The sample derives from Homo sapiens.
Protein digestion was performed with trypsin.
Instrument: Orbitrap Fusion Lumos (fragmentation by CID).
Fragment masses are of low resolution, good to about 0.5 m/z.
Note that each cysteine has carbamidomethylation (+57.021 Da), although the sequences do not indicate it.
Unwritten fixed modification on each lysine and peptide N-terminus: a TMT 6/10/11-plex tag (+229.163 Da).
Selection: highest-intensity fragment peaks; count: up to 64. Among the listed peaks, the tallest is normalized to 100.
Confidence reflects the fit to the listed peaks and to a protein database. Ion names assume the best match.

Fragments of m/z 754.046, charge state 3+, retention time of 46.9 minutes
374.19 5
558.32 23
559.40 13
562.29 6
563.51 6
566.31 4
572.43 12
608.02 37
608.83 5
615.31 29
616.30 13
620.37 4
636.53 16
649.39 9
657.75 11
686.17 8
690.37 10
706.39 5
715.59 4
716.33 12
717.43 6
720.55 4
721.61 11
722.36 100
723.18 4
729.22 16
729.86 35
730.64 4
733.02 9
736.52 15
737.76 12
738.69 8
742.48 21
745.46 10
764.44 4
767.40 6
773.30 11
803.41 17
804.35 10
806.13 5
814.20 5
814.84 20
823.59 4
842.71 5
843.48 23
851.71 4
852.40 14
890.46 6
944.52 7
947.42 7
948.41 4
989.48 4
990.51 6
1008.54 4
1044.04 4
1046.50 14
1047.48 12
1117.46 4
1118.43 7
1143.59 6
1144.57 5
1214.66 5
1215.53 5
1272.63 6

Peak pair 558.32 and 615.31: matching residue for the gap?
With a residue mass of 57.02, glycine (G) matches the gap of 56.99.

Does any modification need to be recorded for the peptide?
No, none to report.

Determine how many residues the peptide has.
It contains 23 residues.

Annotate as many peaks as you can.
y4+: 374.19
y6+ +PS: 558.32
y7+ +G: 615.31
y8+ +T: 716.33
y10+ +WS: 989.48
y11+ +G: 1046.50
y12+ +A: 1117.46
y14++ +PV: 657.75
b4+: 562.29
b5+ +S: 649.39
b6+ +G: 706.39
b8+ +PS: 890.46
b9+ +G: 947.42
b11+ +PV: 1143.59
b11++: 572.43
b12+ +A: 1214.66
b12++: 608.02
b13++ +G: 636.53
b15++ +WS: 773.30
b16++ +T: 823.59
b17++ +G: 852.40
y16++ or b14++: 729.22
y9+ or b7+: 803.41
y7+ iso1: 616.30
y8+ iso1: 717.43
b9+ iso1: 948.41
b11+ iso1: 1144.57
b12+ iso1: 1215.53

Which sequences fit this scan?
ASSSSGPSGPVAGWSTGPSGAAR (almost certain)

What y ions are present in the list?
y4, y6, y7, y8, y10, y11, y12 and y14.

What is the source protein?
Transmembrane protein 70, mitochondrial (TMEM70, Q9BUB7), residues 39 to 61.

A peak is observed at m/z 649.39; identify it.
The signal at m/z 649.39 is annotated b5+: the first 5 residues (ASSSS), charge 1+.